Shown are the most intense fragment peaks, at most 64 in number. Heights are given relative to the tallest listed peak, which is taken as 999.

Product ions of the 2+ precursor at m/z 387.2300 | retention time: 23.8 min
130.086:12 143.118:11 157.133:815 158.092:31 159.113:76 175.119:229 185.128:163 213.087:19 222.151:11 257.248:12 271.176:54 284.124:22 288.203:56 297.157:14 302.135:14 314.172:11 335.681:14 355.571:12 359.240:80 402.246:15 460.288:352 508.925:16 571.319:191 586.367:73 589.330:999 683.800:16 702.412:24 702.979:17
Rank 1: AIETALR
Conf.: strong, 95%
Mods: none
Elemental formula: C33H60N10O11
Calculated mass: 772.4443 Da
Mass error: +1.5 ppm
Explained intensity: 90%
Order not shown by the fragments: none
Peaks accounted for:
y5: 589.330
a2: 157.133
y4: 460.288
y1: 175.119
y5-H2O: 571.319
b2: 185.128
y3: 359.240
y2: 288.203
y2-NH3: 271.176
y1-NH3: 158.092
y6: 702.412
int ETA-H2O: 284.124
int ETA: 302.135
b3: 314.172

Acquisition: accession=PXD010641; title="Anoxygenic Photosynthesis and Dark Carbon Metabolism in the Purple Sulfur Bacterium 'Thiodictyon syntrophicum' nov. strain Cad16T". This sample is of Candidatus Thiodictyon syntrophicum str. Cad16 origin. Recorded for this sample: strain: Cad16T; genome: GCA_002813775.1; material: cells from in situ dialysis bag culture; medium: autotrophic Pfennig's medium II; setting: Lake Cadagno chemocline, in situ. Digestion was done with trypsin. Mass spectrometer Q Exactive, fragmentation HCD.